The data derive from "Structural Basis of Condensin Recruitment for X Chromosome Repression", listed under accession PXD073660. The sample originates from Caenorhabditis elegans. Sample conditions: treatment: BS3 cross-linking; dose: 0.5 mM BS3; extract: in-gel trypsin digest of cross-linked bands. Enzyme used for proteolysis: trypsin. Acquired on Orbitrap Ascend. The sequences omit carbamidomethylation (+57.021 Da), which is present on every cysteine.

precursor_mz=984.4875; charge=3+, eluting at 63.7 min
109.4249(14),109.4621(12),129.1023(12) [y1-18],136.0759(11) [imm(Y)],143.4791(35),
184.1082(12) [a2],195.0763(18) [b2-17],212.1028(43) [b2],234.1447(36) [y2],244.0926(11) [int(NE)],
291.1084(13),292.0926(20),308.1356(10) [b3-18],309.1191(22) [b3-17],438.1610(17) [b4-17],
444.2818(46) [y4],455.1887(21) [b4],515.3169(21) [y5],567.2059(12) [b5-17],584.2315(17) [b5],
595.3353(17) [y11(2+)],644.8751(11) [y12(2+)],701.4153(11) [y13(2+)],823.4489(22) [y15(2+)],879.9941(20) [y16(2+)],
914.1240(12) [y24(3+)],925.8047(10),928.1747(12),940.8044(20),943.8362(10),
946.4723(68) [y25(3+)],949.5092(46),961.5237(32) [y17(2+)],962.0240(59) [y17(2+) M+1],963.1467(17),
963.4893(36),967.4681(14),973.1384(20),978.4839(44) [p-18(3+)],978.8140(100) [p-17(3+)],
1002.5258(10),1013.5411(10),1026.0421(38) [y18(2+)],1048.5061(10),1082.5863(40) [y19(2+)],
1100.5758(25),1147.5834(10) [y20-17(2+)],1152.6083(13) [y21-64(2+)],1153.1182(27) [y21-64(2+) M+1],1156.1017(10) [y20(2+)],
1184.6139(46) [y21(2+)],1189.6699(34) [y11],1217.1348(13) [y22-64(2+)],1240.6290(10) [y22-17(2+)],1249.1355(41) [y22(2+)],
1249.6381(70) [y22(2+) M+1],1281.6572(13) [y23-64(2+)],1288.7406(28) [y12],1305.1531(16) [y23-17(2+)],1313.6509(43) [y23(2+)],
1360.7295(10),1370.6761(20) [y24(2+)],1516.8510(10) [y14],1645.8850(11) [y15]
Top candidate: NPNEEGM[+15.9949]LEYIEDIVGTNRFVAPISK (prob. 99%)
PTMs: oxidation on M7 | Chemical formula: C129H203N33O44S | Calculated mass: 2950.4382 Da | Species: Caenorhabditis elegans | Observed mass: 2950.441 Da